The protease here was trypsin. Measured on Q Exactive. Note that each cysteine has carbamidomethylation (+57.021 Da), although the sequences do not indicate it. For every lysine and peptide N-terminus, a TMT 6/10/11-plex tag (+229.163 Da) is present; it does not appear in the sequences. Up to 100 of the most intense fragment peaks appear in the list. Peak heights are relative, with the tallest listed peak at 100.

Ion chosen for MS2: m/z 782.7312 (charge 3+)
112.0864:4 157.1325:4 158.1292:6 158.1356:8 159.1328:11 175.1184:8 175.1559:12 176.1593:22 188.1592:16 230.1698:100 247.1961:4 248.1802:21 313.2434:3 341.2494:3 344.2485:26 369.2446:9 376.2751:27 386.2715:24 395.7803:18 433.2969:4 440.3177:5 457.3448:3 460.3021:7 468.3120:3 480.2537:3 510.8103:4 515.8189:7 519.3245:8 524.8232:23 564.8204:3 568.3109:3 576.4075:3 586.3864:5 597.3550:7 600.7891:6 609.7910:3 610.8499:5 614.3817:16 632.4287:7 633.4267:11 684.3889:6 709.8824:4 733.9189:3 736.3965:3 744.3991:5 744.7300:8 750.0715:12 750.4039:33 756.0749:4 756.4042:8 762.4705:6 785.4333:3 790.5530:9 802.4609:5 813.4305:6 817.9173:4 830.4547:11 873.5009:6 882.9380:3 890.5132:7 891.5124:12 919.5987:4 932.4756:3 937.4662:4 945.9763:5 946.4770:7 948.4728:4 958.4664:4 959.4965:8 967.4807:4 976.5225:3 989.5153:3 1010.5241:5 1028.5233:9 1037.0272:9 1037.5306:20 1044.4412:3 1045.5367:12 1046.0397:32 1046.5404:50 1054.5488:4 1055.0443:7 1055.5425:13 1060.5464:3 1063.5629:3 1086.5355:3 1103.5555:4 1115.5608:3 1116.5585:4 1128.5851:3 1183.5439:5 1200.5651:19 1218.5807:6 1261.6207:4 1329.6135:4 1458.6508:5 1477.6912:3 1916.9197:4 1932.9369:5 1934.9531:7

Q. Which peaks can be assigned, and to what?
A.
- R-17 immonium, 112.0864
- cleaved tag, 230.1698
- y1, 376.2751
- b1, 386.2715
- y3^2+, 395.7803
- a2, 457.3448
- y4^2+, 460.3021
- b2-17, 468.3120
- b6^2+, 480.2537
- y5-18^2+, 515.8189
- y5^2+, 524.8232
- a3, 586.3864
- b3-17, 597.3550
- b9-98^2+, 600.7891
- y7^2+, 610.8499
- b3, 614.3817
- b4-17, 684.3889
- y9-98^2+, 709.8824
- parent-98^3+, 750.0715
- y3, 790.5530
- a5, 802.4609
- b5-17, 813.4305
- y11-98^2+, 817.9173
- b5, 830.4547
- y4, 919.5987
- b6, 959.4965
- b7-98, 1028.5233
- b9-98, 1200.5651
- b10-98, 1329.6135
- b11-98, 1458.6508

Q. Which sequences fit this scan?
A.
1) RVESEES[+79.9663]GDEEGKK (99%)

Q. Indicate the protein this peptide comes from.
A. Protein phosphatase 1 regulatory subunit 7 (PPP1R7, Q15435), residues 21 to 34.

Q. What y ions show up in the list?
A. y1, y3, y4, y5 and y7.

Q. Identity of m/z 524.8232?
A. Peak at m/z 524.8232, assigned y5^2+: the last 5 residues (EEGKK), charge 2+.

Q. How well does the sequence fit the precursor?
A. Since the calculated m/z is 782.7313, the error works out to -0.1 ppm.